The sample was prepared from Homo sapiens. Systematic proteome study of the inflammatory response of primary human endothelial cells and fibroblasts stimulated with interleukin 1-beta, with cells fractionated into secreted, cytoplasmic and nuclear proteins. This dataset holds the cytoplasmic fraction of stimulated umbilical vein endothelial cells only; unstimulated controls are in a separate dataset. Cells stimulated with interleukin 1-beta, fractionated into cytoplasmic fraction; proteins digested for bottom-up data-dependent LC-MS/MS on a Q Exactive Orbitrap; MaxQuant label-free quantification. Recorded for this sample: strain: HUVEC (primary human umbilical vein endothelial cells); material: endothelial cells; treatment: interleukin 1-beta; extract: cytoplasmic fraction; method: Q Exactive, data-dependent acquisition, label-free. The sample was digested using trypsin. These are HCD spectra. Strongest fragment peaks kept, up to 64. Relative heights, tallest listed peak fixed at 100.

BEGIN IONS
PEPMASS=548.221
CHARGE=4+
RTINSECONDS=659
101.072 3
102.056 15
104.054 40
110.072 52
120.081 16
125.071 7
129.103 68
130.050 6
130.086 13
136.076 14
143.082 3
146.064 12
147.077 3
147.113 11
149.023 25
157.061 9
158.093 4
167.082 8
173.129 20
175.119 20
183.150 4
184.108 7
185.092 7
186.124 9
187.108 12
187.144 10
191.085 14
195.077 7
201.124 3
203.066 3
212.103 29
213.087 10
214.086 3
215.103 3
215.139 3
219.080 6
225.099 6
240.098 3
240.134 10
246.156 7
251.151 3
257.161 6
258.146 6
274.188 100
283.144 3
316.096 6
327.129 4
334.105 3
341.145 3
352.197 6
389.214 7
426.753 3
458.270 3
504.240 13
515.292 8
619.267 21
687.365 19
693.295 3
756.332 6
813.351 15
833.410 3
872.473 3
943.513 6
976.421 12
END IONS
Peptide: MSDPNMEANSHYGHN[Deamidated]DDVR, almost certain, 99%
Chemical formula: C87H128N28O35S2; Calculated monoisotopic mass: 2188.8538 Da; Matched intensity: 57%; Source protein: Platelet endothelial cell adhesion molecule (PECAM1, P16284); Location: 652-670; Observed mass: 2188.855 Da; Stretches of unproven order: M1-S2, P4-E7, A8-H11
Annotated peaks: 175.119 [y1], 274.188 [y2], 389.214 [y3], 504.240 [y4], 619.267 [y5], 756.332 [y6], 813.351 [y7], 976.421 [y8], 693.295 [y12++], 219.080 [b2], 334.105 [b3], 158.093 [y1-NH3], 257.161 [y2-NH3], 316.096 [b3-H2O], 191.085 [a2], 184.108 [internal PN-CO], 185.092 [internal DP-CO], 187.108 [internal DV-CO], 203.066 [internal SD], 212.103 [internal PN], 213.087 [internal DP], 215.103 [internal DV], 225.099 [internal SH], 327.129 [internal DPN], 102.056 [immonium E], 104.054 [immonium M], 110.072 [immonium H], 136.076 [immonium Y]